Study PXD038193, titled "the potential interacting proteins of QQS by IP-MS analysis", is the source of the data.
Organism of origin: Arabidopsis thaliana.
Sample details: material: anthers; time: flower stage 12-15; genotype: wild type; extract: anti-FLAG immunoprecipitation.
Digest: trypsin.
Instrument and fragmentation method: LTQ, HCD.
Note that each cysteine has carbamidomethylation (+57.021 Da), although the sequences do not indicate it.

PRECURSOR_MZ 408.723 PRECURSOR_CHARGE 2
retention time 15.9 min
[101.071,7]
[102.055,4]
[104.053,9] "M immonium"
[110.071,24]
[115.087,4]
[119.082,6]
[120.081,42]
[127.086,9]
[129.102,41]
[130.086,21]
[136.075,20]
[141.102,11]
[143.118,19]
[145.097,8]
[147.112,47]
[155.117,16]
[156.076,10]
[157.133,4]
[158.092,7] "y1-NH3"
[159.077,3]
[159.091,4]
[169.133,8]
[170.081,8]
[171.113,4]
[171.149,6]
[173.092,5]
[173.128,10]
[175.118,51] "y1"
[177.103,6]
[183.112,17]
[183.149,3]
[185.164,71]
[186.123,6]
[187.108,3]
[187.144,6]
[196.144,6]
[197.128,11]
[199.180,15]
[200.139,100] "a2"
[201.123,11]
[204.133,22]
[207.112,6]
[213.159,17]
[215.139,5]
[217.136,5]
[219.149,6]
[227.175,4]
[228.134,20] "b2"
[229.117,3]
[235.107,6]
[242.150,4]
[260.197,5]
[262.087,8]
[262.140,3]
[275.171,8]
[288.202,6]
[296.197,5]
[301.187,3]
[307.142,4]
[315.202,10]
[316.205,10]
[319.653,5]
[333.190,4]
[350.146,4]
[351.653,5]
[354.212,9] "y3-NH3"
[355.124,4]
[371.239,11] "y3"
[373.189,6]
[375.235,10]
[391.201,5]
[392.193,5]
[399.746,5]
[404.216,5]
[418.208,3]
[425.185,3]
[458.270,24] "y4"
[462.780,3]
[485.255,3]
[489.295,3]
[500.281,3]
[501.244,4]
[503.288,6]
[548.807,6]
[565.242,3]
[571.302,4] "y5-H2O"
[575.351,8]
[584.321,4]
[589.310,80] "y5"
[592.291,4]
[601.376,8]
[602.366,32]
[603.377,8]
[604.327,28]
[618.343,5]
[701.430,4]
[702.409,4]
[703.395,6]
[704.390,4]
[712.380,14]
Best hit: NIMSPVR
Confidence: 98%
Modifications: none; Explained intensity: 27%; Backbone bonds with an ion: 4 of 6; Neutral mass: 815.431 Da